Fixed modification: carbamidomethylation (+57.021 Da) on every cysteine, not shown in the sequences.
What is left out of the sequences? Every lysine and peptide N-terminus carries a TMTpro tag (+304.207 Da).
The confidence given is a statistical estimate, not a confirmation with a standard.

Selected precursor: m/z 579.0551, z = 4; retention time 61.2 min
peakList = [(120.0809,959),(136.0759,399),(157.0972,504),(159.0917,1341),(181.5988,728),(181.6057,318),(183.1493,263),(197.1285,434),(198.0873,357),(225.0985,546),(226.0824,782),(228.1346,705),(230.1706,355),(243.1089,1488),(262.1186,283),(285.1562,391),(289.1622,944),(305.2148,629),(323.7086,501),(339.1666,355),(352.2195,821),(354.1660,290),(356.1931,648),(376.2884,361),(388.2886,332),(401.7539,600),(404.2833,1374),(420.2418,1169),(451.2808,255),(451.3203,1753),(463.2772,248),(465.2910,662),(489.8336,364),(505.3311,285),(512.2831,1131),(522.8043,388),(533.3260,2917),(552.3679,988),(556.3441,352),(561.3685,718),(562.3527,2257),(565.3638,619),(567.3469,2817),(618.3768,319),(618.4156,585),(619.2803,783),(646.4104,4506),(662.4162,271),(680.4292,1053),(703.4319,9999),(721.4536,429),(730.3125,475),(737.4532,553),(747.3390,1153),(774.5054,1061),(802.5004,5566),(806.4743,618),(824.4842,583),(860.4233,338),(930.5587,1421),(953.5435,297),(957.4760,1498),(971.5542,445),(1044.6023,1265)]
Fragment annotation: {"289.1622": "y2", "619.2803": "y5", "747.3390": "y6", "860.4233": "y7", "957.4760": "y8", "404.2833": "b1", "567.3469": "b2", "680.4292": "b3", "737.4532": "b4", "824.4842": "b5", "971.5542": "b6", "730.3125": "y6-NH3", "662.4162": "b3-H2O", "806.4743": "b5-H2O", "953.5435": "b6-H2O", "376.2884": "a1", "356.1931": "internal-LQN", "120.0809": "immonium F", "136.0759": "immonium Y", "159.0917": "immonium W", "305.2148": "cleaved tag"}
Proposed peptide: VYIGSFWAQPLQNTDNR
Probability: 99%
Next best: n/a
Calculated monoisotopic mass: 2312.1874 Da
Bond coverage: 11 of 16
Protein match: EH domain-containing protein 4 (Ehd4, Q9EQP2)
Residues: 255-271
Measured neutral mass: 2312.191 Da
Order taken from the database: W7-Q9, N13-D15, N16-R17

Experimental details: organism=Mus musculus. Sample conditions: multiplex: pooled TMTpro-16plex channels of mixed experimental conditions. Enzyme: trypsin. For these measurements the instrument was Orbitrap Eclipse and fragmentation was done by HCD.